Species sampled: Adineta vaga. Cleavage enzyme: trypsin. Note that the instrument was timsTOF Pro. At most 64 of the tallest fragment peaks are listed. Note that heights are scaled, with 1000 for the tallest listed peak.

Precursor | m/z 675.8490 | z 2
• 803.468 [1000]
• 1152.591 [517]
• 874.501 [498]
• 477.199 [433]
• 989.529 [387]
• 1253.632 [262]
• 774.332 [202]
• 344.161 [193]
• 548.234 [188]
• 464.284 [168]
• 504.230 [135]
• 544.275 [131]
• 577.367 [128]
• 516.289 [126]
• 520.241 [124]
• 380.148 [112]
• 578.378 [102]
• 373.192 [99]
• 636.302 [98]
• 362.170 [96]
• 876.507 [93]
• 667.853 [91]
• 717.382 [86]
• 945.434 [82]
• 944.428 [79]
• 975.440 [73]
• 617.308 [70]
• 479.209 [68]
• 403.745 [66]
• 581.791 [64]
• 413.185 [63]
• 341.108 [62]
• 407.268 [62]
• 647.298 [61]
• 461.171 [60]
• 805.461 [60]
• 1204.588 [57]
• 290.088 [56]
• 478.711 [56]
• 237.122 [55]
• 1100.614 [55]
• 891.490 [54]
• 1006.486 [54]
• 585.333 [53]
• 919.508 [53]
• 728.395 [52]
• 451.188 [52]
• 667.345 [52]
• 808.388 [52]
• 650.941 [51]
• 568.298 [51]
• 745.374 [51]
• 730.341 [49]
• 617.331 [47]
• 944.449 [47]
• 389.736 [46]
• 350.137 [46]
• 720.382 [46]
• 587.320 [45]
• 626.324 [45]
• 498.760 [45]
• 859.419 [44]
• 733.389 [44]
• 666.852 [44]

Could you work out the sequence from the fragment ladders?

Precursor record: m/z 675.8490 | charge 2+ | neutral mass 1349.683 Da.

y ladder, read from the C-terminal end, beginning with water plus a proton (19.018):
y ion 407.268: +388.250 = a gap that this step does not resolve
y ion 464.284: +57.016 = G
y ion 577.367: +113.083 = L/I
y ion 803.468: +226.101 = a gap that may be E + P (this step gives no order)
y ion 874.501: +71.033 = A
y ion 989.529: +115.028 = D
y ion 1152.591: +163.062 = Y
y ion 1253.632: +101.041 = T
Final y -> MH+: 97.06 = P

b series, reading in from the N-terminus, initial value a proton (1.007):
b ion 362.170: +361.163 = a gap that this step does not resolve
b ion 477.199: +115.029 = D
b ion 548.234: +71.035 = A
b ion 774.332: +226.098 = a gap that may be E + P (this step gives no order)
b ion 944.428: +170.096 = a gap that may be A + V, or G + L/I (this step gives no order)
b ion 1204.588: +260.160 = a gap that may be F + L/I (this step gives no order)
MH+ - H2O - last b ion: 128.09 = K

Result: PTYDA[gap 226.098]LG[gap 260.160]K, incomplete where a mass is shown. Leu and Ile weigh the same, so both are written L.

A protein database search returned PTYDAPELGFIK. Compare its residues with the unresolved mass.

The gap of 226.098 is PE, calculated 226.095.
The gap of 260.160 is FI, calculated 260.152.
The peptide's calculated mass is 1349.687 Da.

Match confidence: high
Matched peaks:
803.468  y7
1152.591  y10
874.501  y8
477.199  b4
989.529  y9
1253.632  y11
774.332  b7
344.161  b3-H2O
548.234  b5
464.284  y4
544.275  PELGF internal
577.367  y5
520.241  a5
362.170  b3
945.434  b9 13C
944.428  b9
407.268  y3
1204.588  b11
667.345  precursor-NH3 2+
568.298  y10-NH3 2+
666.852  precursor-H2O 2+